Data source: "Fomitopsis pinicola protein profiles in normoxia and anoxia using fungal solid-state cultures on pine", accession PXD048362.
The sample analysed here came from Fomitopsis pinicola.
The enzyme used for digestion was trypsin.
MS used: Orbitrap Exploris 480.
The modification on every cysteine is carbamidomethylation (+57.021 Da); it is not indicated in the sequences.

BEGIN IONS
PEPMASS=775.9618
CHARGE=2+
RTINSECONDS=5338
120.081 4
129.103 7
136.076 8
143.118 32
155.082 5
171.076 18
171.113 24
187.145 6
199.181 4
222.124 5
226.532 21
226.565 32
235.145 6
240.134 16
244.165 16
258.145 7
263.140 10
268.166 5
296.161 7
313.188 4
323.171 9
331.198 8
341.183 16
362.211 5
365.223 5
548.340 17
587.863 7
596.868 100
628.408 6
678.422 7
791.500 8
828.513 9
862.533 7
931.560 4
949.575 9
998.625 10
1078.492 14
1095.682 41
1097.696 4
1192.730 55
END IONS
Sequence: GLSTPPGLSILLASPK
Probability correct: 99%
Modified residues: none
Calculated monoisotopic mass: 1549.9079 Da
Mass error: +0.7 ppm
Intensity explained: 68%
Bond coverage: 9 of 15
From protein: alanine--glyoxylate transaminase (FOMPIDRAFT_1023472, S8E8E7)
Residues: 199-214
Stretches of unproven order: G1-L2, G7-L8, S9-I10, L11-A13, P15-K16
Annotated peaks: y2 (244.165) | y3 (331.198) | y6 (628.408) | y8 (828.513) | y10 (998.625) | y11 (1095.682) | y11^2 (548.340) | y12 (1192.730) | y12^2 (596.868) | b2 (171.113) | b3 (258.145) | y1-18 (129.103) | y3-18 (313.188) | y12-18^2 (587.863) | b3-18 (240.134) | b4-18 (341.183) | a2 (143.118) | int. PG (155.082) | int. PGL (268.166) | int. TPP (296.161)